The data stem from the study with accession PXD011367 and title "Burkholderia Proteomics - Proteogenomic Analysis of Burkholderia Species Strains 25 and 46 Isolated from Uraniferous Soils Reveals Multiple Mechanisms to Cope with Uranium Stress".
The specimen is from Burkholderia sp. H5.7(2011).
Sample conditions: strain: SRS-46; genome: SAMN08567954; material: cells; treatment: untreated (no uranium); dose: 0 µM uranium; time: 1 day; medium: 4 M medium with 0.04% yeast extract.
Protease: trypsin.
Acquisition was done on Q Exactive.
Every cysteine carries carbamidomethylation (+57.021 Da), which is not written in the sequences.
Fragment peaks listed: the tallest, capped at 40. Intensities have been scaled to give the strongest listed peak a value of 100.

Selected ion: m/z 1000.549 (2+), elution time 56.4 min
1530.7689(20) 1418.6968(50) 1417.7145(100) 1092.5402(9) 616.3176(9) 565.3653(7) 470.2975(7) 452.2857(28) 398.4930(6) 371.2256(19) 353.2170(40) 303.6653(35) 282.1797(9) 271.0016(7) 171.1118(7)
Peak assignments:
y12	1417.7145
b4-H2O	353.2170
b5-H2O	452.2857
y13	1530.7689
b4	371.2256
y9	1092.5402
b6-H2O	565.3653
b2	171.1118
b5	470.2975
Peptide candidates: {"AVLSVLPLDTFVDTPAWR": 0.90}
Modifications: none
Elemental formula: C94H146N22O26
Matched intensity: 67%
Observed mass: 1999.083 Da
Order not fixed by the main ion series: A1-V2, L3-S4, P7-D9, T10-R18